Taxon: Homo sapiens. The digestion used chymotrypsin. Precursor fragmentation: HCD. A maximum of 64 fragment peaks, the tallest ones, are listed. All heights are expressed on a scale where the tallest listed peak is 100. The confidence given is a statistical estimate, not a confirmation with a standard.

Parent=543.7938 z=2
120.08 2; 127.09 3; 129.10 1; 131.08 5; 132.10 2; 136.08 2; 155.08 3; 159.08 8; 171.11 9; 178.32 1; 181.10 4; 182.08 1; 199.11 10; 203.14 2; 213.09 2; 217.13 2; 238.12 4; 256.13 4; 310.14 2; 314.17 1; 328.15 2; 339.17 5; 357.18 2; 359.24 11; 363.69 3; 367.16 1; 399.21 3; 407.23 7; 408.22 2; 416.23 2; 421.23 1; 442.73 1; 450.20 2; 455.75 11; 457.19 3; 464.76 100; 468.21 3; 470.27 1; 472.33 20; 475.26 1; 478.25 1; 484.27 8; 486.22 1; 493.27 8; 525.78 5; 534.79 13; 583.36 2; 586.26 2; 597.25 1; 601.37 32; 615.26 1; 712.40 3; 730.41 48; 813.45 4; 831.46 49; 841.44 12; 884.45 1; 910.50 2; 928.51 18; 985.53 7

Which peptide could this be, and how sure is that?
TGPTEEIRAL (almost certain, 99%)

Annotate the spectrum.
* 132.10 = y(1)+
* 203.14 = y(2)+
* 359.24 = y(3)+
* 472.33 = y(4)+
* 601.37 = y(5)+
* 730.41 = y(6)+
* 831.46 = y(7)+
* 416.23 = y(7)++
* 928.51 = y(8)+
* 464.76 = y(8)++
* 985.53 = y(9)+
* 493.27 = y(9)++
* 159.08 = b(2)+
* 256.13 = b(3)+
* 357.18 = b(4)+
* 486.22 = b(5)+
* 615.26 = b(6)+
* 884.45 = b(8)+
* 442.73 = b(8)++
* 478.25 = b(9)++
* 583.36 = y(5)-H2O+
* 712.40 = y(6)-H2O+
* 813.45 = y(7)-H2O+
* 407.23 = y(7)-H2O++
* 910.50 = y(8)-H2O+
* 455.75 = y(8)-H2O++
* 484.27 = y(9)-H2O++
* 238.12 = b(3)-H2O+
* 339.17 = b(4)-H2O+
* 468.21 = b(5)-H2O+
* 597.25 = b(6)-H2O+
* 131.08 = a(2)+
* 534.79 = p-H2O++
* 127.09 = internal GP-CO
* 155.08 = internal GP
* 171.11 = internal PT-CO
* 181.10 = internal PT-H2O
* 199.11 = internal PT
* 310.14 = internal PTE-H2O
* 328.15 = internal PTE
* 457.19 = internal PTEE

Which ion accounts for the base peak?
m/z 464.76: y(8)++, the last 8 residues (PTEEIRAL), charge 2+.

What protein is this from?
Napsin-A (NAPSA, O96009), residues 290 to 299.